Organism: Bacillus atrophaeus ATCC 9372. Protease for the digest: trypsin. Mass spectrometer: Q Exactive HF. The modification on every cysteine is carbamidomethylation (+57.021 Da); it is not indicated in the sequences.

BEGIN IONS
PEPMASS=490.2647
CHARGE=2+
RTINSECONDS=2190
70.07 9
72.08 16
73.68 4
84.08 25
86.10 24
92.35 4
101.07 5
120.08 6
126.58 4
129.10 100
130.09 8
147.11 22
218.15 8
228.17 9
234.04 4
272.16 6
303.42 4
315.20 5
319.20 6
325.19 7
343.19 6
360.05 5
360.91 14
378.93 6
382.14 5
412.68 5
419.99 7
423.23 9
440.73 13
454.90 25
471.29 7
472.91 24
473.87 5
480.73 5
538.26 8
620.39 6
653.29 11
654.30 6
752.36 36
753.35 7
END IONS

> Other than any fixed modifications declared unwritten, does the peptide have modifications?
None.

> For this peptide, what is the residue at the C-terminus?
Arginine [R].

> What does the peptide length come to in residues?
Number of residues: 8.

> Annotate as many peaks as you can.
423.23 [y3 +TFR], 538.26 [y4 +D], 653.29 [y5 +D], 752.36 [y6 +V], 440.73 [y7²⁺ +K], 228.17 [b2 +VK], 343.19 [internal KVD], 72.08 [imm(V)], 84.08 [imm(K-NH3)], 120.08 [imm(F)]

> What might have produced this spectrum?
1. VKVDDTFR	99%

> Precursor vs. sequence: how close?
The m/z calculates to 490.2640, so the error is +1.4 ppm.

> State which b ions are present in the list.
b2.

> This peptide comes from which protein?
DNA-directed DNA polymerase (BATR1942_18705, A0ABM5M3C9), residues 308 to 315.

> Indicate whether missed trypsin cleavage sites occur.
n = 1; after K2.